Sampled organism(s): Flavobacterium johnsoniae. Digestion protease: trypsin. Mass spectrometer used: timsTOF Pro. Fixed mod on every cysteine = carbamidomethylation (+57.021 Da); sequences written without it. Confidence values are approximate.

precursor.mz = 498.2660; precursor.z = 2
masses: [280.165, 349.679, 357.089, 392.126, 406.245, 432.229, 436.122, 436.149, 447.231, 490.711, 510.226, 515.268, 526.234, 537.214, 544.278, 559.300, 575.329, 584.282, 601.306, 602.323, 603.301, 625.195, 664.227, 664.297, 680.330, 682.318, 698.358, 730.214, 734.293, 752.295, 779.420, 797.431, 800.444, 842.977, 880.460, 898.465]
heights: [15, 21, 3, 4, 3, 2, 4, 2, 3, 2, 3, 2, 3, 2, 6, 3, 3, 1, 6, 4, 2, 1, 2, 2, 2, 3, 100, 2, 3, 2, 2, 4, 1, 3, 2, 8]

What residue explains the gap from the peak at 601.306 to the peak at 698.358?
The gap amounts to 97.052; the matching residue is proline (P) at residue mass 97.053.

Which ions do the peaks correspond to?
y4 at 447.23 | y5 at 544.28 | y6 at 601.31 | y7 at 698.36 | y7++ at 349.68 | y8 at 797.43 | y9 at 898.47 | y6-NH3 at 584.28 | y8-H2O at 779.42 | y9-H2O at 880.46 | b3-H2O at 280.17 | b7-H2O at 602.32

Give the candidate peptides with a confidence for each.
PTVPGPASNR - 99%

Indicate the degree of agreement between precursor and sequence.
The theoretical value, m/z 498.2671, yields a relative error of -2.2 ppm.

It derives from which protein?
Thrombospondin type 3 repeat-containing protein (SAMN05444388_109118, A0A1M5S404), residues 344 to 353.

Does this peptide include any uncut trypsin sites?
No, none.